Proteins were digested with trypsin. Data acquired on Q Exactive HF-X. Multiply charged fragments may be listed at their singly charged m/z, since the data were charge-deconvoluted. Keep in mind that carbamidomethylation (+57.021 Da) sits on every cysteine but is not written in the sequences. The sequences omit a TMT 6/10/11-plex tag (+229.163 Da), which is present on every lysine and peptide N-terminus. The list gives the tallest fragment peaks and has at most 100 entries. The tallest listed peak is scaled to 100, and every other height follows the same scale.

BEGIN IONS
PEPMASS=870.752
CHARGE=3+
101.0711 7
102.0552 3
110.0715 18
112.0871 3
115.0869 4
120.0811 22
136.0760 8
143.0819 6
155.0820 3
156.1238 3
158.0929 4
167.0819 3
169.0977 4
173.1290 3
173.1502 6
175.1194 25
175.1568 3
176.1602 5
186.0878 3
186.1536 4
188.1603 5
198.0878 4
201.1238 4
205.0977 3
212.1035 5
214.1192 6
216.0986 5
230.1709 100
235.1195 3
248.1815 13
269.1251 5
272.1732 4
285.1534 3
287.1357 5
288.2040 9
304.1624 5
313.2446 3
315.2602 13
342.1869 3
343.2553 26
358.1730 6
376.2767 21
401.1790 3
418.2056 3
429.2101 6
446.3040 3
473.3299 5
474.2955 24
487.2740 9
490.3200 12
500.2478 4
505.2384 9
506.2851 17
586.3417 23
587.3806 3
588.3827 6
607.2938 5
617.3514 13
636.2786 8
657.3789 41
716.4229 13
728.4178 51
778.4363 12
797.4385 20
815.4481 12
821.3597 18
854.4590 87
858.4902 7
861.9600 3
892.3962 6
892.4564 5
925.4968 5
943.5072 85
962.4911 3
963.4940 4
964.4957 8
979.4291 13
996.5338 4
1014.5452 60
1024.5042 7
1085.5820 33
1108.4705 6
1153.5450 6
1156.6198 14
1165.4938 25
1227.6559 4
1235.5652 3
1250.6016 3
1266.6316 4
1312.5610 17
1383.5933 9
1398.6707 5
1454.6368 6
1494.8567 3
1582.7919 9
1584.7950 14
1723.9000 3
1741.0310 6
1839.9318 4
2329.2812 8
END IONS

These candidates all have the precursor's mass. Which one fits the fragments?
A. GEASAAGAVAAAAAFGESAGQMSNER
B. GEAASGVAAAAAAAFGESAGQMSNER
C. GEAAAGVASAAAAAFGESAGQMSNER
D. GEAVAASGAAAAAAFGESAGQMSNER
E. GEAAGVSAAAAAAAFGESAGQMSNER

GEAVAASGAAAAAAFGESAGQMSNER, listed as D. Ion types: b and y; matched: 19 for A, 19 for B, 19 for C, 23 for D and 19 for E.

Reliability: 99%
Fragment assignments: {"y_1": 175.1194, "y_2": 304.1624, "y_3": 418.2056, "y_4": 505.2384, "y_5": 636.2786, "y_7": 821.3597, "y_8": 892.3962, "y_9": 979.4291, "y_10": 1108.4705, "y_11": 1165.4938, "y_12": 1312.5610, "y_13": 1383.5933, "y_14": 1454.6368, "b_3": 487.2740, "b_4": 586.3417, "b_5": 657.3789, "b_6": 728.4178, "b_7": 815.4481, "b_9": 943.5072, "b_10": 1014.5452, "b_11": 1085.5820, "b_12": 1156.6198, "b_13": 1227.6559, "y_1-NH3": 158.0929, "y_2-NH3": 287.1357, "y_3-NH3": 401.1790, "b_7-H2O": 797.4385, "b_8-H2O": 854.4590, "b_9-H2O": 925.4968, "b_10-H2O": 996.5338, "AA-CO internal": 115.0869, "AA internal": 143.0819, "GQ internal": 186.0878, "ASG-H2O internal": 198.0878, "FG internal": 205.0977, "AAA internal": 214.1192, "ASG internal": 216.0986, "Q immonium": 101.0711, "E immonium": 102.0552, "R-NH3 immonium": 112.0871, "F immonium": 120.0811, "whole tag": 230.1709}